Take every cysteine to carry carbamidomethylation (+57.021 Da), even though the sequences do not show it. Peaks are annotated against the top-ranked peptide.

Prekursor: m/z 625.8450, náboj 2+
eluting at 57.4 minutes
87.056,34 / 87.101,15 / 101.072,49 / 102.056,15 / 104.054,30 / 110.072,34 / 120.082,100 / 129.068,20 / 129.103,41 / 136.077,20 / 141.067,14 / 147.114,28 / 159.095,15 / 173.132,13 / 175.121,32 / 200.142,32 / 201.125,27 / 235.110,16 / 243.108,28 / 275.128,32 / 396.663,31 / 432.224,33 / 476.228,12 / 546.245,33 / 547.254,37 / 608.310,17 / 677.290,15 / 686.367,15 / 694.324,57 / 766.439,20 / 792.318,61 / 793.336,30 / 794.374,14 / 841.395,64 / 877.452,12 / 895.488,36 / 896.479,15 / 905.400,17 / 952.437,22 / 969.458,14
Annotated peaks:
147.11  y1+
766.44  y6+
895.49  y7+
129.07  b2+
243.11  b3+
129.10  y1-H2O+
877.45  y7-H2O+
101.07  a2+
87.06  Imm-N
102.06  Imm-E
136.08  Imm-Y
Call: GANIETYLLEK, 0.99
PTMs: none
Calculated monoisotopic mass: 1249.6554 Da
Bond coverage: 5 of 10
Observed mass: 1249.675 Da
Termini: one end was not made by the enzyme
Order not fixed by the main ion series: G1-A2, T6-E10

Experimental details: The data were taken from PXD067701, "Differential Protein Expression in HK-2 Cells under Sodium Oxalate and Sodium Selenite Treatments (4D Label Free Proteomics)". The sample was obtained from Homo sapiens. Experimental condition: strain: HK-2; material: cells. The proteins had been digested by trypsin. Fragment spectra were generated by HCD and measured on Q Exactive.